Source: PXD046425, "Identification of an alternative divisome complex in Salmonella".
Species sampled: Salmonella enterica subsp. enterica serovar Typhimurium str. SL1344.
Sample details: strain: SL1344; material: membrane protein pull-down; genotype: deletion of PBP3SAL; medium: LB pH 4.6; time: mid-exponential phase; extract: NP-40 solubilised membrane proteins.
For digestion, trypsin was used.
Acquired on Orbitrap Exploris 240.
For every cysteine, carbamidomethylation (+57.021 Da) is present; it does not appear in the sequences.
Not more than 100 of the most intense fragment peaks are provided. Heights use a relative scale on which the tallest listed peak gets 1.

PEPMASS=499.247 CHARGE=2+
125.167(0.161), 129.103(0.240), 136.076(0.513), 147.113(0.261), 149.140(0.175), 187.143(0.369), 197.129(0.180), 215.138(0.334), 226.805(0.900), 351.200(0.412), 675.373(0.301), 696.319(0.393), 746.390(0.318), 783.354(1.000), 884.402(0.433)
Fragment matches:
- 147.113: y1
- 351.200: y3
- 696.319: y6
- 783.354: y7
- 884.402: y8
- 215.138: b2
- 129.103: y1-H2O
- 197.129: b2-H2O
- 187.143: a2
Match: LTSTDEFGK (firm, 99%)
Calculated mass: 996.4764 Da
Intensity explained: 60%
Bond coverage: 5 of 8
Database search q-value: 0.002
Residues whose order the peaks leave open: T4-E6, F7-G8